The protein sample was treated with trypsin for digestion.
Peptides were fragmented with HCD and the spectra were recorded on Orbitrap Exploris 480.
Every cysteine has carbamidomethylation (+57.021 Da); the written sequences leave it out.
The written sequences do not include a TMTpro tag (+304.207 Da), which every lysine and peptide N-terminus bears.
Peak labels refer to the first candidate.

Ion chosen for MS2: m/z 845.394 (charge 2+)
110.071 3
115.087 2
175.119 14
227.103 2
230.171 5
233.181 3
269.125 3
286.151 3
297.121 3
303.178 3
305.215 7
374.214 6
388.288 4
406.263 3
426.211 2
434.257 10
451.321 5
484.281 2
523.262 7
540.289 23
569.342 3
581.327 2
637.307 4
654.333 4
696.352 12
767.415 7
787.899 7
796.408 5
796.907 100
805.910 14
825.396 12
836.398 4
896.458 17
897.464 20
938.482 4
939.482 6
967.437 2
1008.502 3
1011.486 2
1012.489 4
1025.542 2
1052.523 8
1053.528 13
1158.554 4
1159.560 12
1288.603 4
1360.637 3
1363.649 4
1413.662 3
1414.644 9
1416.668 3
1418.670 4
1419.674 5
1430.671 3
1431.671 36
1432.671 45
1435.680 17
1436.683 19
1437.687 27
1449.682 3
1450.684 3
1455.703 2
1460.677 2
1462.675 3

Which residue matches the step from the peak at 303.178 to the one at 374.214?
The observed gap, 71.036, agrees with the residue mass of alanine (A), 71.037.

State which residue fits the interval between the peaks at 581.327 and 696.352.
Observed difference: 115.025. Matching residue: aspartate (D). Residue mass: 115.027.

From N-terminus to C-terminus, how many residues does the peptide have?
Number of residues: 11.

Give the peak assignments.
175.119 → y1
286.151 → y2-17
303.178 → y2
305.215 → intact tag
374.214 → y3
406.263 → a1
434.257 → b1
540.289 → y5-98
581.327 → b2
654.333 → y6-98
696.352 → b3
767.415 → y7-98
796.408 → precursor-98^2+
825.396 → b4
896.458 → y8-98
938.482 → b5
1011.486 → y9-98
1052.523 → b6
1158.554 → y10-98

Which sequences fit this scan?
EFDELNPS[Phospho]AQR - confident, 99%

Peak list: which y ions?
y1, y2 and y3.